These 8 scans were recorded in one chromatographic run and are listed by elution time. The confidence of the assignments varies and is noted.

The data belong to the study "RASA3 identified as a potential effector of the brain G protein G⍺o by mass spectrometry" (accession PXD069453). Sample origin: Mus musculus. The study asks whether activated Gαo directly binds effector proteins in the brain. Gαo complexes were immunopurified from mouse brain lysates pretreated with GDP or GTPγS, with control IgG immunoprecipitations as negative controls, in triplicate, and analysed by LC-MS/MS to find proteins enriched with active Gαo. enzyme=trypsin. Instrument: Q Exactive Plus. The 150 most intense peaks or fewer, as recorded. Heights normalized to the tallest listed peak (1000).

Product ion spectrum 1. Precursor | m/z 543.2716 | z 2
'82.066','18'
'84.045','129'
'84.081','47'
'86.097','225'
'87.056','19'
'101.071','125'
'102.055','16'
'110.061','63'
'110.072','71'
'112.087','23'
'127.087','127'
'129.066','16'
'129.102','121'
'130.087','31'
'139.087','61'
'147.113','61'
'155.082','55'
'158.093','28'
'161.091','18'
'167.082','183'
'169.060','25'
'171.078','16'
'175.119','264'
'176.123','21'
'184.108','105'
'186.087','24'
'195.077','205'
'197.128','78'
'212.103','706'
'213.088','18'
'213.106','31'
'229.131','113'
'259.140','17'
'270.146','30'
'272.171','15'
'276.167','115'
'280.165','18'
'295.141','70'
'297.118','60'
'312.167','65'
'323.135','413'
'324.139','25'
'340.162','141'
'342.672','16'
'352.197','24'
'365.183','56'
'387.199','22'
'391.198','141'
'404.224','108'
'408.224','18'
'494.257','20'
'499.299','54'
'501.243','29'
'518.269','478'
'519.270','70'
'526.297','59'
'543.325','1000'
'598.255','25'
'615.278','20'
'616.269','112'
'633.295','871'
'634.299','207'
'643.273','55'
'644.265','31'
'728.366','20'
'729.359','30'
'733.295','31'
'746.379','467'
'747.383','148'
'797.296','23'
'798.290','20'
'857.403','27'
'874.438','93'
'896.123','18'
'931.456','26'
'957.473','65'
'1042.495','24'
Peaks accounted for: 84.045 immonium Q-NH3 | 86.097 immonium L/I | 87.056 immonium N | 101.071 immonium Q | 112.087 immonium R-NH3 | 127.087 a1 | 155.082 b1 | 158.093 y1-NH3 | 175.119 y1 | 176.123 y1 13C | 184.108 a2 | 186.087 int(GQ) | 195.077 b2-NH3 | 212.103 b2 | 213.106 b2 13C | 259.140 y2-NH3 | 276.167 y2 | 312.167 a3 | 323.135 b3-NH3 | 324.139 b3-NH3 13C | 340.162 b3 | 365.183 y6-NH3²⁺ | 387.199 y3-NH3 | 404.224 y3 | 501.243 y4-NH3 | 518.269 y4 | 519.270 y4 13C | 616.269 y5-NH3 | 633.295 y5 | 634.299 y5 13C | 728.366 y6-H2O | 729.359 y6-NH3 | 746.379 y6 | 747.383 y6 13C | 874.438 y7 | 931.456 y8
Shortlist:
* [Delta:H(2)C(2)]-QGQIDNQTR (prob. 0.90)
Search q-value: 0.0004
Protein: Spectrin alpha chain, non-erythrocytic 1 (Sptan1, P16546)
Measured neutral mass: 1084.529 Da
Order not shown by the fragments: none

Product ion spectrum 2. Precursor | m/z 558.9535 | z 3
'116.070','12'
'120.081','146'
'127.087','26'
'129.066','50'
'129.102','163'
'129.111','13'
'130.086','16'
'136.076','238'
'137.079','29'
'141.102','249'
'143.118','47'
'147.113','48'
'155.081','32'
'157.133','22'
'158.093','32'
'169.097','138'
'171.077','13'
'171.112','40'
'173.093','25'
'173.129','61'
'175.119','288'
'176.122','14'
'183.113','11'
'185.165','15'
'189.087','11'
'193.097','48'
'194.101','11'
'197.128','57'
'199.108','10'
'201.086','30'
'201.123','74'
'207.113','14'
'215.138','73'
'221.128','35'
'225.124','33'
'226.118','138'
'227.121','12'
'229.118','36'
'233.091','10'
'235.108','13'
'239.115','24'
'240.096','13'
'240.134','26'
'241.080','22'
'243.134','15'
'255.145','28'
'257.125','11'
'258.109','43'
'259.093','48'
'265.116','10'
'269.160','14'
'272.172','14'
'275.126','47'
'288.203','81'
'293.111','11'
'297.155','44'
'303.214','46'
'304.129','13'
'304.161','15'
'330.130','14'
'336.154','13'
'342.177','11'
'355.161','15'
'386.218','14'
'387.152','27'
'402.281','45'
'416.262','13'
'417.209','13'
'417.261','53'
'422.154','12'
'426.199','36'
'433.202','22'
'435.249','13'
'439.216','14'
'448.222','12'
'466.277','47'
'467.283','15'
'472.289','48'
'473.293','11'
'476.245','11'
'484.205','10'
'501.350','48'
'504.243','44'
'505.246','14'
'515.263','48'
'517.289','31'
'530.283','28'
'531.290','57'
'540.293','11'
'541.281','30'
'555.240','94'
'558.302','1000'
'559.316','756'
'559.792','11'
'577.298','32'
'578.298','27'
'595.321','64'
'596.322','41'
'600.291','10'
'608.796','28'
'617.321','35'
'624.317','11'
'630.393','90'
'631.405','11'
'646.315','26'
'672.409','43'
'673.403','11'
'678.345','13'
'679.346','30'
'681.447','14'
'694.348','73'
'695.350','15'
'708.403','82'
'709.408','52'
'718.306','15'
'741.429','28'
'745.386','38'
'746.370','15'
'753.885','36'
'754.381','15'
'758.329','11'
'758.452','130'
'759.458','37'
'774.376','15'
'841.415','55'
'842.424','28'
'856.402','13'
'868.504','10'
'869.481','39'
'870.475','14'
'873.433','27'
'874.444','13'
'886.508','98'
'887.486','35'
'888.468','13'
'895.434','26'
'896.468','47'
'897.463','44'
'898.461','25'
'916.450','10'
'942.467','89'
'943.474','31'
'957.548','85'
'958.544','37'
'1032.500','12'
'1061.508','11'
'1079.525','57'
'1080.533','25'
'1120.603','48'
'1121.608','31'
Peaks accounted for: 129.066 int(AG) | 136.076 immonium Y | 137.079 immonium Y 13C | 141.102 a2 | 158.093 y1-NH3 | 169.097 b2 | 173.093 int(AE-CO) | 175.119 y1 | 176.122 y1 13C | 201.086 int(AE) | 201.123 int(EV-CO) | 207.113 int(YA-CO) | 226.118 b3 | 227.121 b3 13C | 229.118 int(EV) | 235.108 int(YA) | 240.096 int(QE-H2O) | 241.080 int(EE-H2O) | 257.125 int(QQ) | 258.109 int(QE) | 259.093 int(EE) | 265.116 int(EY-CO) | 269.160 a4 | 293.111 int(EY) | 297.155 b4 | 303.214 y2 | 330.130 int(AEE) | 387.152 int(GAEE) | 402.281 y3 | 422.154 int(EEY) | 426.199 b5 | 435.249 y7-NH3²⁺ | 501.350 y4 | 555.240 b6 | 630.393 y5 | 718.306 b7 | 741.429 y6-NH3 | 753.885 y13²⁺ | 754.381 y13²⁺ 13C | 758.452 y6 | 759.458 y6 13C | 868.504 y7-H2O | 869.481 y7-NH3 | 886.508 y7 | 957.548 y8 | 958.544 y8 13C | 1120.603 y9 | 1121.608 y9 13C
Shortlist:
* [Delta:H(2)C(2)]-AAGAEEYAQQEVVKR (prob. 0.90)
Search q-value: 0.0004
Protein: 2',3'-cyclic-nucleotide 3'-phosphodiesterase (Cnp, P16330)
Measured neutral mass: 1673.839 Da
Order not shown by the fragments: A1-A2

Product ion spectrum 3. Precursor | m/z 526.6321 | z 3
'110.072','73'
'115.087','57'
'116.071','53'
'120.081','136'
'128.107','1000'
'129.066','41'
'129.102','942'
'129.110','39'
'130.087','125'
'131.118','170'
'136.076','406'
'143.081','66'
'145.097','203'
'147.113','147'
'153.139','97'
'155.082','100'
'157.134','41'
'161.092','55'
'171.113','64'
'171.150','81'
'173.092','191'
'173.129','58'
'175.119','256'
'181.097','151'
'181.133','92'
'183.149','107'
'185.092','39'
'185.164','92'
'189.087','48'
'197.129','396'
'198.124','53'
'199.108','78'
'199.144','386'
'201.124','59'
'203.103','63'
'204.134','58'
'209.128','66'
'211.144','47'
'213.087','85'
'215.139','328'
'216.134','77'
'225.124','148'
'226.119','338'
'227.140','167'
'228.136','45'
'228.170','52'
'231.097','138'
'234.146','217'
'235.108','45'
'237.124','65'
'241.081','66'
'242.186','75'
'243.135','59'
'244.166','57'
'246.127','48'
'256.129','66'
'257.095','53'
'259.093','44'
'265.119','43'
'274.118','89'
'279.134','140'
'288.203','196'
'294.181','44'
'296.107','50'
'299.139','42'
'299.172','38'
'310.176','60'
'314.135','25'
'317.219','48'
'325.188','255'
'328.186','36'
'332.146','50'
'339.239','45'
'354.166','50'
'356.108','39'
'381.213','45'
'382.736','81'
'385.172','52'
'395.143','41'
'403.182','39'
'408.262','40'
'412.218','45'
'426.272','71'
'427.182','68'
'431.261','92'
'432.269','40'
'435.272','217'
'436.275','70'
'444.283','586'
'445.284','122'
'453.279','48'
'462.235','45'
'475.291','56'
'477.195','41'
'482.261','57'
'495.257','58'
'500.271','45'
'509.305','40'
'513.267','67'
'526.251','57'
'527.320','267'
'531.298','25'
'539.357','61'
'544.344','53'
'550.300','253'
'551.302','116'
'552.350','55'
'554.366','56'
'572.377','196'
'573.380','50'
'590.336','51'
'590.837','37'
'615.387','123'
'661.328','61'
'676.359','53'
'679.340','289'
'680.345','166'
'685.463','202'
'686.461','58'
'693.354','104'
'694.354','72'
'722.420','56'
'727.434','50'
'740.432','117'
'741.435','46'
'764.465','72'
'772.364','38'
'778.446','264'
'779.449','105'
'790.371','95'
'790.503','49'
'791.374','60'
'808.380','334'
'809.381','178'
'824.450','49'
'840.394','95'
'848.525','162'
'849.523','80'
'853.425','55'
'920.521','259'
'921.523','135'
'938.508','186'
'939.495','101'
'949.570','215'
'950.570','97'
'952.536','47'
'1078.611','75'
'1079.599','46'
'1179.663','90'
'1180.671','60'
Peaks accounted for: 128.107 a1 | 129.102 y1-H2O | 129.110 a1 13C | 130.087 y1-NH3 | 136.076 immonium Y | 147.113 y1 | 199.144 a2 | 209.128 b2-H2O | 216.134 y2-H2O | 227.140 b2 | 234.146 y2 | 310.176 b3-H2O | 314.135 int(TET-H2O) | 328.186 b3 | 332.146 int(TET) | 339.239 int(IKP) | 381.213 b4-H2O | 403.182 int(TATE) | 426.272 y4-H2O | 444.283 y4 | 445.284 y4 13C | 475.291 y8²⁺ | 482.261 b5-H2O | 500.271 b5 | 531.298 y9-NH3²⁺ | 554.366 y5-H2O | 572.377 y5 | 573.380 y5 13C | 590.336 y10²⁺ | 590.837 y10²⁺ 13C | 685.463 y6 | 686.461 y6 13C | 848.525 y7 | 849.523 y7 13C | 949.570 y8 | 950.570 y8 13C | 1078.611 y9 | 1179.663 y10 | 1180.671 y10 13C
Shortlist:
* [Acetyl]-LATATETYIKPISK (prob. 0.80)
Measured neutral mass: 1576.874 Da

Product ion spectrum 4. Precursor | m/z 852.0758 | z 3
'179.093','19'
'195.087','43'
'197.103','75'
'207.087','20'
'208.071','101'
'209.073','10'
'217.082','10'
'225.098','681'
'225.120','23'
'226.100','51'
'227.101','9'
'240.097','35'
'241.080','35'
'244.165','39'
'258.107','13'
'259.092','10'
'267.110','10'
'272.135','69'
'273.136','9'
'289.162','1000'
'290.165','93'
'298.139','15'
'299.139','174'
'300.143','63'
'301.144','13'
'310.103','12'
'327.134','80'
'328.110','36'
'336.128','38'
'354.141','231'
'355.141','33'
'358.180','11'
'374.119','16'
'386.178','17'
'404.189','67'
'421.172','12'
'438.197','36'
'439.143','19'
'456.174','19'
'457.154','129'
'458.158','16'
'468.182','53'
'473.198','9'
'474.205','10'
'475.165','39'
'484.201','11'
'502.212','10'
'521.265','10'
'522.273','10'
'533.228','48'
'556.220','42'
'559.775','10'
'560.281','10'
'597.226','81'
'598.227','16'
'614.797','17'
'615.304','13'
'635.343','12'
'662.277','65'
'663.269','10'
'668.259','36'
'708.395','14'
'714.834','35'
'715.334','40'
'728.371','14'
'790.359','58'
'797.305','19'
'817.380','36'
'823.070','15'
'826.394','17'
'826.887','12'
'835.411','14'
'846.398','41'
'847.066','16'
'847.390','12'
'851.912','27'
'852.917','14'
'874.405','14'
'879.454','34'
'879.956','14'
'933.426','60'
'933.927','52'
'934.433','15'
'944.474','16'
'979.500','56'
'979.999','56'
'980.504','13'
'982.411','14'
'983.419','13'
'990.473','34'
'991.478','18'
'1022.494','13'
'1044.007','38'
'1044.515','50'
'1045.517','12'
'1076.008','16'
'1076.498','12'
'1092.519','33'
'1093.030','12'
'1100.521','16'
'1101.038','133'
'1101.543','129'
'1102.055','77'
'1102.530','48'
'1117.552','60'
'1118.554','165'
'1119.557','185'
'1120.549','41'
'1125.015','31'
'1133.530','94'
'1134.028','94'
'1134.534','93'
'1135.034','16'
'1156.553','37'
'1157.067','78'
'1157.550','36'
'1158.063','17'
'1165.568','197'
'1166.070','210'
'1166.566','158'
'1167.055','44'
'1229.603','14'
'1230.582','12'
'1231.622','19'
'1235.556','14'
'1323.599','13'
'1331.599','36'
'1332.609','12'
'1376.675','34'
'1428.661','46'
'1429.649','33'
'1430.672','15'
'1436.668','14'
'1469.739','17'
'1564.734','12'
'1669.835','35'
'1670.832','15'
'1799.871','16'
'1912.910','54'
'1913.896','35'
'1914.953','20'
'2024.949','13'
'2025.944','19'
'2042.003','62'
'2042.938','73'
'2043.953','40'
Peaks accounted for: 197.103 a2 | 207.087 b2-H2O | 225.098 b2 | 226.100 b2 13C | 241.080 int(EE-H2O) | 259.092 int(EE) | 267.110 int(HE) | 272.135 y2-NH3 | 273.136 y2-NH3 13C | 289.162 y2 | 290.165 y2 13C | 336.128 b3-H2O | 354.141 b3 | 355.141 b3 13C | 374.119 int(EEN[Deamidated]) | 386.178 y3-H2O | 404.189 y3 | 468.182 b4 | 502.212 int(KEEN[Deamidated]) | 533.228 y4 | 559.775 y9²⁺ | 560.281 y9²⁺ 13C | 597.226 b5 | 598.227 b5 13C | 662.277 y5 | 668.259 b6 | 790.359 y6 | 797.305 b7 | 817.380 b15-H2O²⁺ | 826.394 b15²⁺ | 835.411 y14-NH3²⁺ | 846.398 parent-NH3³⁺ | 874.405 b16-NH3²⁺ | 879.454 y15²⁺ | 879.956 y15²⁺ 13C | 979.500 y17²⁺ | 979.999 y17²⁺ 13C | 980.504 y17²⁺ 13C2 | 990.473 y8 | 991.478 y8 13C | 1044.007 y18²⁺ | 1044.515 y18²⁺ 13C | 1076.008 b19²⁺ | 1092.519 y19-NH3²⁺ | 1093.030 y19-NH3²⁺ 13C | 1100.521 y9-H2O | 1101.038 y19²⁺ | 1101.543 y19²⁺ 13C | 1118.554 y9 | 1119.557 y9 13C | 1125.015 b20-NH3²⁺ | 1133.530 b20²⁺ | 1134.028 b20²⁺ 13C | 1134.534 b20²⁺ 13C2 | 1135.034 b20²⁺ 13C3 | 1156.553 y20-H2O²⁺ | 1157.067 y20-NH3²⁺ | 1165.568 y20²⁺ | 1166.070 y20²⁺ 13C | 1166.566 y20²⁺ 13C2 | 1231.622 y10 | 1323.599 b12 | 1436.668 b13 | 1564.734 b14 | 1669.835 y14-NH3 | 1670.832 y14-NH3 13C
Shortlist:
* SHENEAEALRGEIQSLKEEN[Deamidated]NR (prob. 0.99)
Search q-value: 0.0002
Protein: Unconventional myosin-Va (Myo5a, Q99104)
Measured neutral mass: 2553.206 Da
Order not shown by the fragments: S1-H2, A8-E12, N21-R22

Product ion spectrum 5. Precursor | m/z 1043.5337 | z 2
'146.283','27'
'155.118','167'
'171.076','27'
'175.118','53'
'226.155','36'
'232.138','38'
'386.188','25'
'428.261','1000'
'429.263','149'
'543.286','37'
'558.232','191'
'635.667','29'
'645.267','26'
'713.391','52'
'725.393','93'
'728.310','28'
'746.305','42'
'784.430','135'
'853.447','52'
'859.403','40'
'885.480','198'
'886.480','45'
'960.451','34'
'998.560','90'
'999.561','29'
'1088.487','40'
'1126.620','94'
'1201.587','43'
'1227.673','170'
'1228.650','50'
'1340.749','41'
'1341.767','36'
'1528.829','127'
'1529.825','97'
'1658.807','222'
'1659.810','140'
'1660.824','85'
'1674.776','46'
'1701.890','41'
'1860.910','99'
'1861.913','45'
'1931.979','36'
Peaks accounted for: 155.118 b1 | 175.118 y1 | 226.155 b2 | 232.138 y2 | 386.188 b3 | 428.261 y4 | 429.263 y4 13C | 543.286 y5 | 558.232 b5 | 645.267 b6 | 713.391 y7 | 728.310 b7-H2O | 746.305 b7 | 784.430 y8 | 859.403 b8 | 885.480 y9 | 886.480 y9 13C | 960.451 b9 | 998.560 y10 | 999.561 y10 13C | 1126.620 y11 | 1201.587 b11 | 1227.673 y12 | 1340.749 y13 | 1528.829 y15 | 1529.825 y15 13C | 1658.807 b16 | 1659.810 b16 13C | 1660.824 b16 13C2 | 1860.910 y18 | 1861.913 y18 13C
Shortlist:
* [Delta:H(2)C(2)]-KAC[Carbamidomethyl]GDSTLTQITAGLDPVGR (prob. 0.90)
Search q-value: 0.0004
Protein: Guanine nucleotide-binding protein G(I)/G(S)/G(T) subunit beta-2 (Gnb2, P62880)
Measured neutral mass: 2085.053 Da
Order not shown by the fragments: G4-D5, G14-L15, P17-V18

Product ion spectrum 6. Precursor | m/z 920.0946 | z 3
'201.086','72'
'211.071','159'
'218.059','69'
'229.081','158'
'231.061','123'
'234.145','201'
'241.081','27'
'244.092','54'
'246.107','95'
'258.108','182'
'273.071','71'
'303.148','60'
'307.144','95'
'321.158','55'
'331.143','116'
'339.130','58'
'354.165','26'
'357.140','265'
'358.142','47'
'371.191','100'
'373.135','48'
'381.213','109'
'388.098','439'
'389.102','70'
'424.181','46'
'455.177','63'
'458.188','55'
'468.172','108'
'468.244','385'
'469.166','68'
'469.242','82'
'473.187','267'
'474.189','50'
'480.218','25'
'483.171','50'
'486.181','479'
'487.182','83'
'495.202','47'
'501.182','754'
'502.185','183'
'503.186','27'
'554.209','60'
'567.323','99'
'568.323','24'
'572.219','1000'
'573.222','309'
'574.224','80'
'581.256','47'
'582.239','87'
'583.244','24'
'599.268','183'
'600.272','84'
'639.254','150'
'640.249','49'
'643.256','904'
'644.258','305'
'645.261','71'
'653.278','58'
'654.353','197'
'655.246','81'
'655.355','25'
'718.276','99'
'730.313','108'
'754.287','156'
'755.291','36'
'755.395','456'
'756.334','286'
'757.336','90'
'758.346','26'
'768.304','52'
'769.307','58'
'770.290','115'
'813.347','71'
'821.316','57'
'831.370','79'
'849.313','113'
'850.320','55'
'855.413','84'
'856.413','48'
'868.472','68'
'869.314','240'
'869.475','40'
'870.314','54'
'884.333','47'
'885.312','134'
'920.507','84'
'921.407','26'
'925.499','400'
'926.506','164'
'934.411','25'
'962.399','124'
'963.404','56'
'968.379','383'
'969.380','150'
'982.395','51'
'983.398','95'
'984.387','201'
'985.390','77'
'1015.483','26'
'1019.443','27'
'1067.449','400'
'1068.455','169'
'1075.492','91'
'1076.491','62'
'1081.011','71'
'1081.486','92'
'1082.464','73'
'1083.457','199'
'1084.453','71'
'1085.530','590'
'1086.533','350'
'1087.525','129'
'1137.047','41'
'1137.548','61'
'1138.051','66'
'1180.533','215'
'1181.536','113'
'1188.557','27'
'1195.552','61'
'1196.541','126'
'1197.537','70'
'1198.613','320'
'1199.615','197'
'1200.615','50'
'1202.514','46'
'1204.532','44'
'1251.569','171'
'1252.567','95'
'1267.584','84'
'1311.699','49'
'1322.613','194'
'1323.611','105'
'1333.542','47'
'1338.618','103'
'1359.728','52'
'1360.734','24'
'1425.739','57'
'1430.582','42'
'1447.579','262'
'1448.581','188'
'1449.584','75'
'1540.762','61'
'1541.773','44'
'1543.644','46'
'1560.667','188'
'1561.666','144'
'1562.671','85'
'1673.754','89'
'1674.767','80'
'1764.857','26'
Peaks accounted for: 201.086 a2 | 211.071 b2-H2O | 229.081 b2 | 234.145 y2 | 331.143 int(IC[Carbamidomethyl]G) | 339.130 b3-H2O | 357.140 b3 | 358.142 b3 13C | 371.191 int(QEL) | 373.135 int(DQE) | 381.213 y3 | 458.188 a4 | 468.172 b4-H2O | 468.244 y4 | 480.218 int(HDNI) | 486.181 b4 | 487.182 b4 13C | 503.186 int(YSHD) | 567.323 y5 | 568.323 y5 13C | 581.256 b5-H2O | 582.239 b5-NH3 | 583.244 b5-NH3 13C | 599.268 b5 | 600.272 b5 13C | 654.353 y6 | 655.355 y6 13C | 730.313 b6 | 755.395 y7 | 813.347 b7-H2O | 868.472 y8 | 869.475 y8 13C | 925.499 y9 | 926.506 y9 13C | 1085.530 y10 | 1086.533 y10 13C | 1137.047 y20²⁺ | 1137.548 y20²⁺ 13C | 1138.051 y20²⁺ 13C2 | 1180.533 b21-H2O²⁺ | 1198.613 y11 | 1199.615 y11 13C | 1200.615 y11 13C2 | 1311.699 y12 | 1333.542 b11 | 1425.739 y13 | 1447.579 b12 | 1448.581 b12 13C | 1449.584 b12 13C2 | 1540.762 y14 | 1541.773 y14 13C | 1543.644 b13-NH3 | 1560.667 b13 | 1561.666 b13 13C | 1562.671 b13 13C2 | 1673.754 b14 | 1674.767 b14 13C | 1764.857 y16
Shortlist:
* [Acetyl]-ADQELMTYSHDNIIC[Carbamidomethyl]GITSVSFSK (prob. 0.60)
Measured neutral mass: 2757.262 Da

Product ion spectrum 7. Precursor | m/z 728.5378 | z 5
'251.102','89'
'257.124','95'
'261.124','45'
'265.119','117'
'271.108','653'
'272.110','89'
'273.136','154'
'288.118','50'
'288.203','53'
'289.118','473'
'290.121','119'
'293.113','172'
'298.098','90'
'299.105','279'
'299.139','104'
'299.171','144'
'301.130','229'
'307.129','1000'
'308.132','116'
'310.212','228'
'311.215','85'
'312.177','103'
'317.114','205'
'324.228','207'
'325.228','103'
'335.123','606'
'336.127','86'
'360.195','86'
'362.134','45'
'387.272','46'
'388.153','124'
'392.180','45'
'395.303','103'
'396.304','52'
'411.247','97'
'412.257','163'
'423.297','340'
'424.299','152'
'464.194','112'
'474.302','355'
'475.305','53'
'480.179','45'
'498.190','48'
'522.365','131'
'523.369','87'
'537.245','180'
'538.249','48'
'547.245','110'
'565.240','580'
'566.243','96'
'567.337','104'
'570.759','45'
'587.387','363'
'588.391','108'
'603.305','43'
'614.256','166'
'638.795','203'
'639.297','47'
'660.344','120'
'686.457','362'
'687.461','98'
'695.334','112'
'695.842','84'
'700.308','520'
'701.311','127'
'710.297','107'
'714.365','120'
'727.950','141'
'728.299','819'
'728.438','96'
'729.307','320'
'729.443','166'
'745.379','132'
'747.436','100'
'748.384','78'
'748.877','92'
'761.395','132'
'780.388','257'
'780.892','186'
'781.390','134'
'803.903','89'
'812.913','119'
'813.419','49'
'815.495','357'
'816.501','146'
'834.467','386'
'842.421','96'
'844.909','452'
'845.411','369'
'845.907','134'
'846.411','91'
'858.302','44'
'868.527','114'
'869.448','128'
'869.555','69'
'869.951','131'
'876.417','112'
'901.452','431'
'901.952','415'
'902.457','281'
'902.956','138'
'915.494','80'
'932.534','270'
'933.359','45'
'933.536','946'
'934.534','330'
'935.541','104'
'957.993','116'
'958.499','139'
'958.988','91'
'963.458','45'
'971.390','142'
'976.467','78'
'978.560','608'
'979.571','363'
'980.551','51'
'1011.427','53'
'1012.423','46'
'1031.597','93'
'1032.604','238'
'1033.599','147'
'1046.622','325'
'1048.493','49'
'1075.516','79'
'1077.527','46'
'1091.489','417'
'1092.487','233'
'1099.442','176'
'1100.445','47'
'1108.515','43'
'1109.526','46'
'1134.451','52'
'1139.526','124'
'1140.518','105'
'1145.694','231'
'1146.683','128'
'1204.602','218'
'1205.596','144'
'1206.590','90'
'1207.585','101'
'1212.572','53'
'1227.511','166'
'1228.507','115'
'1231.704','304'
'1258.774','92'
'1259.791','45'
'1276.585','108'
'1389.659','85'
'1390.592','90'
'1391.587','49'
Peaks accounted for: 288.118 int(SEA) | 307.129 a2 | 308.132 a2 13C | 312.177 y2 | 317.114 b2-H2O | 335.123 b2 | 336.127 b2 13C | 411.247 y3 | 480.179 b3-H2O | 498.190 b3 | 567.337 y5 | 638.795 y10²⁺ | 639.297 y10²⁺ 13C | 695.334 y11²⁺ | 714.365 y6 | 748.384 y13-CH4SO²⁺ | 780.388 y13²⁺ | 780.892 y13²⁺ 13C | 781.390 y13²⁺ 13C2 | 812.913 y14-CH4SO²⁺ | 813.419 y14-CH4SO²⁺ 13C | 842.421 y7 | 844.909 y14²⁺ | 845.411 y14²⁺ 13C | 845.907 y14²⁺ 13C2 | 846.411 y14²⁺ 13C3 | 869.448 y15-CH4SO²⁺ | 869.951 y15-CH4SO²⁺ 13C | 901.452 y15²⁺ | 901.952 y15²⁺ 13C | 902.457 y15²⁺ 13C2 | 902.956 y15²⁺ 13C3 | 915.494 y8-CH4SO | 957.993 y16²⁺ | 958.499 y16²⁺ 13C | 1075.516 y9-CH4SO | 1077.527 y18-NH3²⁺ | 1139.526 y9 | 1276.585 y10 | 1389.659 y11 | 1390.592 b23-NH3²⁺
Shortlist:
* [Acetyl]-EYYSEADASHC[Carbamidomethyl]IQQILEAVLHC[Carbamidomethyl]HQM[Oxidation]GVVHR (prob. 0.35)
Measured neutral mass: 3637.653 Da

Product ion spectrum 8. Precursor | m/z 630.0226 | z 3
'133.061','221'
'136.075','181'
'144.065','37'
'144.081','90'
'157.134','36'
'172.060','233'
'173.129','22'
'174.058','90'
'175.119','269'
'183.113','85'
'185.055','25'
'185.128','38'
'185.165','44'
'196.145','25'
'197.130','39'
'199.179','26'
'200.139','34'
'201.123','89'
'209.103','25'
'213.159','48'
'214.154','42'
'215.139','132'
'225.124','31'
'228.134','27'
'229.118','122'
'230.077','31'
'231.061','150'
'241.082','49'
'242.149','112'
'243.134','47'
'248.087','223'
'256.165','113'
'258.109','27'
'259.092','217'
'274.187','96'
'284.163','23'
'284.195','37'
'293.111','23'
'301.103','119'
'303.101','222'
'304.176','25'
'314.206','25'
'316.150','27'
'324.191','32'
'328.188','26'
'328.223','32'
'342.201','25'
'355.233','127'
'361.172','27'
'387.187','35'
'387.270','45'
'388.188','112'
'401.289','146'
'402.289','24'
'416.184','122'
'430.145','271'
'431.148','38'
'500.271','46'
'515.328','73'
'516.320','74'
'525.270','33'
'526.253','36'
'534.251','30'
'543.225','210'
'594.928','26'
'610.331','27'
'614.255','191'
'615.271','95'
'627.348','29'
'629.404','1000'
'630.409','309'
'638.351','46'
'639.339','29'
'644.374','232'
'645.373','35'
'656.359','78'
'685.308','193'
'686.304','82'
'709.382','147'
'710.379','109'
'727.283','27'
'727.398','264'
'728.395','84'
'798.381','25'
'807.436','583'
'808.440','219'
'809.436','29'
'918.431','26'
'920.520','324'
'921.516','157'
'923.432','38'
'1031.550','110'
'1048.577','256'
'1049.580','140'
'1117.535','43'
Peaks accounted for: 136.075 immonium Y | 175.119 y1 | 200.139 a2 | 228.134 b2 | 274.187 y2 | 316.150 int(LSD) | 324.191 b3-NH3 | 355.233 int(IQI) | 387.187 int(SDLA) | 387.270 y3 | 515.328 y4 | 525.270 b5-H2O | 526.253 b5-NH3 | 534.251 int(QIYQ[Deamidated]) | 627.348 y5-NH3 | 638.351 b6-H2O | 639.339 b6-NH3 | 644.374 y5 | 645.373 y5 13C | 656.359 b6 | 709.382 b7-H2O | 710.379 b7-H2O 13C | 727.398 b7 | 728.395 b7 13C | 807.436 y6 | 808.440 y6 13C | 920.520 y7 | 921.516 y7 13C | 1031.550 y8-NH3 | 1048.577 y8 | 1049.580 y8 13C
Shortlist:
* QVLSDLAIQIYQ[Deamidated]QLVR (prob. 0.65)
* QVLSDLAIQIYQQ[Deamidated]LVR (prob. 0.35)
Protein: Unconventional myosin-Va (Myo5a, Q99104)
Measured neutral mass: 1887.046 Da